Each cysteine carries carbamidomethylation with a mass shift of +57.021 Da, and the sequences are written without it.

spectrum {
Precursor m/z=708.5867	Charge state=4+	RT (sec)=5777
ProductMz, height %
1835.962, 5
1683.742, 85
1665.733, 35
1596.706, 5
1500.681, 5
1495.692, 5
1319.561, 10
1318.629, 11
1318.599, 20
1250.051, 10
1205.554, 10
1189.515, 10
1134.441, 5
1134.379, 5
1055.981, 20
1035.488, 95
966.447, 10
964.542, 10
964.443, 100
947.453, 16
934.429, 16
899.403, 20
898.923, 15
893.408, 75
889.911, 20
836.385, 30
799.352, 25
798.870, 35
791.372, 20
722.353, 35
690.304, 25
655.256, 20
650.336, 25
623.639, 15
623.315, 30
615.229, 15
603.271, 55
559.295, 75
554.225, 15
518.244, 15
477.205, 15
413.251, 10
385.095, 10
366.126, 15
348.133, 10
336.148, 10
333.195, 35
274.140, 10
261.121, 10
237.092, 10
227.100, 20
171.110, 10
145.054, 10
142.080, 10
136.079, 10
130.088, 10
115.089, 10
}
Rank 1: VGGTNHSHATQDLYDSIAAGNYPEWK (prob. 90%)
Modified residues: none; Monoisotopic mass: 2830.2947 Da; Precursor error: +8.1 ppm; Share of listed intensity explained: 63%; Neutral mass: 2830.318 Da
Fragment annotation: y8 (964.443); y9 (1035.488); b16 (1683.742); y7 (893.408); y4 (559.295); b12^2 (603.271); b16-H2O (1665.733); y2 (333.195); y5 (722.353); b15^2 (798.870); y6 (836.385); internal-PE (227.100); b17-H2O^2 (889.911); b13 (1318.599); b18^2 (934.429); y9^2 (518.244); b17^2 (898.923); y1-NH3 (130.088); internal-YP (261.121); b24^2 (1250.051); y13-H2O (1495.692); b15 (1596.706)

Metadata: Biological source: Arabidopsis thaliana. The proteins were cleaved with trypsin. Instrument of acquisition: TripleTOF 5600.